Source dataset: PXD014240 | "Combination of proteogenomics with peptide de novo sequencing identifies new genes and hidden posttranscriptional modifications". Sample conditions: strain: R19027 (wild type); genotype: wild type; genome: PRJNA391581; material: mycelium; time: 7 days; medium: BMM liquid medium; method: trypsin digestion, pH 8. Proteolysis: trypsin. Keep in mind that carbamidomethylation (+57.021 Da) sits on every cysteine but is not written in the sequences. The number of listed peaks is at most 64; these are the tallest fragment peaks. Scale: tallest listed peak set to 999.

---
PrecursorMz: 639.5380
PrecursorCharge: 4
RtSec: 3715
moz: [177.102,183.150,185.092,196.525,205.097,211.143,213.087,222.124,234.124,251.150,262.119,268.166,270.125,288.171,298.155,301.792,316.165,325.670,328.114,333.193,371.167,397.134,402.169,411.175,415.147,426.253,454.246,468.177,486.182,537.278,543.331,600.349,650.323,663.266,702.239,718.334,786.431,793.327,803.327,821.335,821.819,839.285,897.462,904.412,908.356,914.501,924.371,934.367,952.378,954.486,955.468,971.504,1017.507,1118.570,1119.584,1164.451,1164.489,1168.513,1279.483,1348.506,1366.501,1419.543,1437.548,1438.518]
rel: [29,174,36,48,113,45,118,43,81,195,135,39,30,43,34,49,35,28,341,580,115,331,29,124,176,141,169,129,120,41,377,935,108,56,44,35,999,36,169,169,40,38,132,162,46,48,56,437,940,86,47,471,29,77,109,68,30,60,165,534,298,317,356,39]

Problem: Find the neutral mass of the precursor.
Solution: Subtract 1.00728 from the m/z and multiply the result by 4: 2554.123 Da.

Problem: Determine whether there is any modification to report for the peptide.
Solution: Nope.

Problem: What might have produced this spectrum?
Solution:
* IHCHDGTMPDDSAFGQWGPIWK: 99%

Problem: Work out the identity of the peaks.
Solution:
internal-FG-CO: 177.10
internal-PI-CO: 183.15
internal-PD-CO: 185.09
internal-FG: 205.10
internal-PI: 211.14
internal-PD: 213.09
b2: 251.15
internal-GPI: 268.17
y2-NH3: 316.17
internal-PDD: 328.11
y2: 333.19
b7-H2O 2+: 402.17
b3: 411.18
internal-PDDS: 415.15
internal-WGPI: 454.25
internal-PDDSA: 486.18
y4: 543.33
y5: 600.35
b5: 663.27
y6: 786.43
b7-H2O: 803.33
b7: 821.34
y7-NH3: 897.46
y7: 914.50
b8-H2O: 934.37
b8: 952.38
y8-NH3: 954.49
y8: 971.50
y9: 1118.57
b10: 1164.45
b11: 1279.48
b12-H2O: 1348.51
b12: 1366.50
b13-H2O: 1419.54
b13: 1437.55

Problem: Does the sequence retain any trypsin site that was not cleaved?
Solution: No missed sites.